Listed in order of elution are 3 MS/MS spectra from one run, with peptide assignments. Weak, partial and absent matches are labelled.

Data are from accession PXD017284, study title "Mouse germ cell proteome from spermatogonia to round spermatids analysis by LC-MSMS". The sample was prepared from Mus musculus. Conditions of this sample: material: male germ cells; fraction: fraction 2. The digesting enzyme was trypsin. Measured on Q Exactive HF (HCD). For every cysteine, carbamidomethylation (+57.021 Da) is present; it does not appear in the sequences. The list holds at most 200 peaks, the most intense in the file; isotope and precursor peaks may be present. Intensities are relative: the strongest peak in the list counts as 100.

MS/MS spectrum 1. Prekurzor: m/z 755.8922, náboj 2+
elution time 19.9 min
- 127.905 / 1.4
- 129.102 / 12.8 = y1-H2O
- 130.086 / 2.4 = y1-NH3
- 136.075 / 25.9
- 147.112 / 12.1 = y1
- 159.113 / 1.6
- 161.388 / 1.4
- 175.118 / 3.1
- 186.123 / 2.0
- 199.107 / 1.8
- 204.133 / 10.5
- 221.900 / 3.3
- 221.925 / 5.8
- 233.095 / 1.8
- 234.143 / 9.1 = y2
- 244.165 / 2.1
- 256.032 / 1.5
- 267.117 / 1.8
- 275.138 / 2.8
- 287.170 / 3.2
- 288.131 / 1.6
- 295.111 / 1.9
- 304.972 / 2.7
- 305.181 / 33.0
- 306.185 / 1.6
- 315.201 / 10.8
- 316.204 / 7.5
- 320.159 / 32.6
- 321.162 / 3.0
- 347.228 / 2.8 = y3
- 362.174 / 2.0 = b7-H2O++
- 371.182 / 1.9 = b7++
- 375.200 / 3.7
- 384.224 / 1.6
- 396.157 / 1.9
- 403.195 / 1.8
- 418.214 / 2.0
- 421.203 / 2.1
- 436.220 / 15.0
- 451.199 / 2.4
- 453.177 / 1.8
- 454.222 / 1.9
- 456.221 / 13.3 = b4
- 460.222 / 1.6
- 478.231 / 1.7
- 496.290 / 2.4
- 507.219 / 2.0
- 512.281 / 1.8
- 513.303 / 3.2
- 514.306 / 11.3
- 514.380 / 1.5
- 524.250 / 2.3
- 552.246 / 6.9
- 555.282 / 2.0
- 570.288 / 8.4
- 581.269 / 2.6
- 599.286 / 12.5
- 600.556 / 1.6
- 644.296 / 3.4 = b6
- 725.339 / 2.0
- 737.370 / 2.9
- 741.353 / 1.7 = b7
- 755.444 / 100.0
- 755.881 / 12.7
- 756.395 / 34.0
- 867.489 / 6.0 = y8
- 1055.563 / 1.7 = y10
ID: RPSN(deam)STPPPTQLSK
Confidence: likely, 80%
Neutral mass: 1509.770 Da

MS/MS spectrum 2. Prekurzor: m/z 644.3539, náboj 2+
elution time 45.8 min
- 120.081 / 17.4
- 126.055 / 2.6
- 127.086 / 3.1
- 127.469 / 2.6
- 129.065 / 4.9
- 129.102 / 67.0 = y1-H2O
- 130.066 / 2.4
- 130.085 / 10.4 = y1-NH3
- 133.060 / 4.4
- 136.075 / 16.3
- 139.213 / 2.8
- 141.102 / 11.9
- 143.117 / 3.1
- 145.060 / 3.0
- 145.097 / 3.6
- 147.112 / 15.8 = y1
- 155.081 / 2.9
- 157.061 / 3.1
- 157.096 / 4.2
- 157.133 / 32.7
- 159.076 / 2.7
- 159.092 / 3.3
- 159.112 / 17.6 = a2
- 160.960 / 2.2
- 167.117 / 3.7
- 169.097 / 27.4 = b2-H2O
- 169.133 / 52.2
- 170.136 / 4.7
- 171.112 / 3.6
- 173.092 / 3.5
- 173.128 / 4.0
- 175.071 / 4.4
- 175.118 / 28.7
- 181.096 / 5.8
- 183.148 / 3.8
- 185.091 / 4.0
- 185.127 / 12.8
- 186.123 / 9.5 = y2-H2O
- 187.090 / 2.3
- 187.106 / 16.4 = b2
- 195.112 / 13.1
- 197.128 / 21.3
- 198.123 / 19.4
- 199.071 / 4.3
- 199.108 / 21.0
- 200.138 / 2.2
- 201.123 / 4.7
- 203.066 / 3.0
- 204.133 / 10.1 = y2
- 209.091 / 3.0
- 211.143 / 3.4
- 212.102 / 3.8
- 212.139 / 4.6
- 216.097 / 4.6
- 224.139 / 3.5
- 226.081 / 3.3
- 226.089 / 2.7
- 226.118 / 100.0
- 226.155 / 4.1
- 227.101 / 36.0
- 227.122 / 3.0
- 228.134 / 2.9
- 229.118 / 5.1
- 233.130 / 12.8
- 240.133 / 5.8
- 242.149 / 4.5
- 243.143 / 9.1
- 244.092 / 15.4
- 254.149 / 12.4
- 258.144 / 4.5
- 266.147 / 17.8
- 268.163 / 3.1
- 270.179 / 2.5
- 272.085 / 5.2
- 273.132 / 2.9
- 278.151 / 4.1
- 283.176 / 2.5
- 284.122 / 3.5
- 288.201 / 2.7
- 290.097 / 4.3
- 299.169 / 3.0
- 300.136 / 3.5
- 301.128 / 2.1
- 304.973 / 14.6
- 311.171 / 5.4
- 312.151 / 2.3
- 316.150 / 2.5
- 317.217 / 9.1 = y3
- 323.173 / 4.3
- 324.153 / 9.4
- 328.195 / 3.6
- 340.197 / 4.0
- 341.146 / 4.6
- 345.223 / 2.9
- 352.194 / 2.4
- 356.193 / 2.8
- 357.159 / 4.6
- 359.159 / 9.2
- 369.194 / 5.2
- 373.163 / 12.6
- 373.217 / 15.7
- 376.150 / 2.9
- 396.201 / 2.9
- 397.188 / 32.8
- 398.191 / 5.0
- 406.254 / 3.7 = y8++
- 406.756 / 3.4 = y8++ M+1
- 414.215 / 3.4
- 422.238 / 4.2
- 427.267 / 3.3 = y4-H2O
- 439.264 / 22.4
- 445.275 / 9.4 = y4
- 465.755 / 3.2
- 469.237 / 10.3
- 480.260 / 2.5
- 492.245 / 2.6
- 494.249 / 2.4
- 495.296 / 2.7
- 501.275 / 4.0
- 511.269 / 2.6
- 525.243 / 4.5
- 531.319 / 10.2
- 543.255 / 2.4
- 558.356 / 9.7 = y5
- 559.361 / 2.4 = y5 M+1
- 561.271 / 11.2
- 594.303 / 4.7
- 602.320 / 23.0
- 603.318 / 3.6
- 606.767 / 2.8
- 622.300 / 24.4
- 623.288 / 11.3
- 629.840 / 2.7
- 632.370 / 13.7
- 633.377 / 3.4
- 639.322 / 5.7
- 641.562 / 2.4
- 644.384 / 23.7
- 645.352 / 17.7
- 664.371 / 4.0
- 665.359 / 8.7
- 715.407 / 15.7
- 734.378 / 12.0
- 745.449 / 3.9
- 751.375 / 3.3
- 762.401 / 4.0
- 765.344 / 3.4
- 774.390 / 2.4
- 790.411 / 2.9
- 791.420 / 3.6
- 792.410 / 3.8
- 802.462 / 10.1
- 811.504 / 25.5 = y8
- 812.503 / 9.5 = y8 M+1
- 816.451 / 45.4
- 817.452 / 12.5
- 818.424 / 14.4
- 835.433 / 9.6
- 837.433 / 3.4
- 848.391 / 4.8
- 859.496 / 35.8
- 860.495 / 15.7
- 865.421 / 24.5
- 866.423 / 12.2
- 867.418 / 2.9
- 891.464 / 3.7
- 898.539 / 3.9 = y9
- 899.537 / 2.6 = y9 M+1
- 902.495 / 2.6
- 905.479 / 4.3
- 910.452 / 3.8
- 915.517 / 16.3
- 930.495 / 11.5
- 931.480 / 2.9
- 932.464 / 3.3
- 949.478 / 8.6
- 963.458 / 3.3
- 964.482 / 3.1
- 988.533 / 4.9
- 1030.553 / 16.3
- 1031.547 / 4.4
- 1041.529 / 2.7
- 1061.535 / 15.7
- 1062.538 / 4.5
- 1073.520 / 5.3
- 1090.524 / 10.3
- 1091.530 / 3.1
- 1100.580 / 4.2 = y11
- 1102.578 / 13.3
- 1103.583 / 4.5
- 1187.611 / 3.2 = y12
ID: VSSDSPGVLQLGK selected as M+1
Confidence: very likely, 90%
Modifications: none
Backbone bonds with an ion: 9 of 12
Neutral mass: 1286.693 Da (M+1 peak)

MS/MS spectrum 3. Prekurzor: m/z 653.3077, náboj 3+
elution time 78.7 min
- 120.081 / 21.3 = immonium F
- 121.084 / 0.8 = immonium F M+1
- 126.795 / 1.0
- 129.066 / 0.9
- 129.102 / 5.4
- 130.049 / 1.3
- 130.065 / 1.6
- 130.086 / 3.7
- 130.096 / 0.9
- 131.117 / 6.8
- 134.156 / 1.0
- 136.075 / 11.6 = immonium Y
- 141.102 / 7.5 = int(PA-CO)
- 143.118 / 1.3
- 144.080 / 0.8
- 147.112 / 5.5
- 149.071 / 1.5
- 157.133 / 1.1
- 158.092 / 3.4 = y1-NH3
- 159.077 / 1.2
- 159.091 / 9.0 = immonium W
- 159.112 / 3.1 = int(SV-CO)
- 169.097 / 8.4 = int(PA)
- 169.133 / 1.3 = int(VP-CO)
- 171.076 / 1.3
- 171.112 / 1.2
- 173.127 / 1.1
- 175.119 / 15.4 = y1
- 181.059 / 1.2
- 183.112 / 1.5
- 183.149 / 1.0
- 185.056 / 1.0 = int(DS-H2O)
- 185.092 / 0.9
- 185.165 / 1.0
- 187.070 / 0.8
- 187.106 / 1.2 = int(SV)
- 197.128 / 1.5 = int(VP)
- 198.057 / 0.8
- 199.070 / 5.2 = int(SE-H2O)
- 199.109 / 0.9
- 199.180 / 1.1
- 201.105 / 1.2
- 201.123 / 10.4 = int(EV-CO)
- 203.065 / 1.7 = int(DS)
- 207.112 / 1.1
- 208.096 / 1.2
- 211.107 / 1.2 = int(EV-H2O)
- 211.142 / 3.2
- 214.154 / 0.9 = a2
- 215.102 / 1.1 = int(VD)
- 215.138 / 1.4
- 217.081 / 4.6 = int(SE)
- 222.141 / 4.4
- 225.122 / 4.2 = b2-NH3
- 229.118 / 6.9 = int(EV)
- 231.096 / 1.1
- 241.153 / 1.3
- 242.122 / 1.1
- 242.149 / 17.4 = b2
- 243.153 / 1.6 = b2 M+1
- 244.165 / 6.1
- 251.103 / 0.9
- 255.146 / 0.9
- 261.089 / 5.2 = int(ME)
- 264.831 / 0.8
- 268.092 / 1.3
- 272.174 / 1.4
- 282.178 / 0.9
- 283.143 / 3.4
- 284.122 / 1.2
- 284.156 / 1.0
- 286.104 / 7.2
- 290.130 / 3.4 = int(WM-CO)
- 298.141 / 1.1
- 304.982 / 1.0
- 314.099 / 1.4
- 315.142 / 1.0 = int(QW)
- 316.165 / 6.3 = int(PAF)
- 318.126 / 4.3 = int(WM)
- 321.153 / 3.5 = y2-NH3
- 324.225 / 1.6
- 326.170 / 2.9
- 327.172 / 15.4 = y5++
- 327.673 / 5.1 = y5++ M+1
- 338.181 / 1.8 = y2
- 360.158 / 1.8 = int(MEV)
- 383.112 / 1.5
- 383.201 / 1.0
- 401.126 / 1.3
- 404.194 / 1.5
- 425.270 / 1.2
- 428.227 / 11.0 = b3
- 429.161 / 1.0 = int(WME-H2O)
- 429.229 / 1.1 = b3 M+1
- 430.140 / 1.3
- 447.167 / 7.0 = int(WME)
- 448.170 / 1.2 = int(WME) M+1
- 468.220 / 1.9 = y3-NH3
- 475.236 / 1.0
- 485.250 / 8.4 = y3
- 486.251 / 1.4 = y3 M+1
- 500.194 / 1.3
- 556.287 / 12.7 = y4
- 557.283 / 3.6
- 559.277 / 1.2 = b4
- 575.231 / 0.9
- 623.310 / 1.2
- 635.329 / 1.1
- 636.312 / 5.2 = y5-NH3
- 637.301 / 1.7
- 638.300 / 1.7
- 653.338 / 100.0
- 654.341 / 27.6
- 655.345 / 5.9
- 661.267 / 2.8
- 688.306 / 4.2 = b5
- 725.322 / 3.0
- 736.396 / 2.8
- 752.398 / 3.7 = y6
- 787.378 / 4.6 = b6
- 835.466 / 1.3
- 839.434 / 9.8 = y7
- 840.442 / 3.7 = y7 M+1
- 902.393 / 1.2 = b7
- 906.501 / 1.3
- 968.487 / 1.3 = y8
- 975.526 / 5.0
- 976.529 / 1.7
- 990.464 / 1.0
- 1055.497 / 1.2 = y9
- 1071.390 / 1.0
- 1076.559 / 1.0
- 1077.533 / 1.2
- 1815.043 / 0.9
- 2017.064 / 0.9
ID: LQWMEVDSESVPAFYR selected as M+1
Confidence: near certain, 99%
Modifications: none
Backbone bonds with an ion: 14 of 15
Neutral mass: 1956.901 Da (M+1 peak)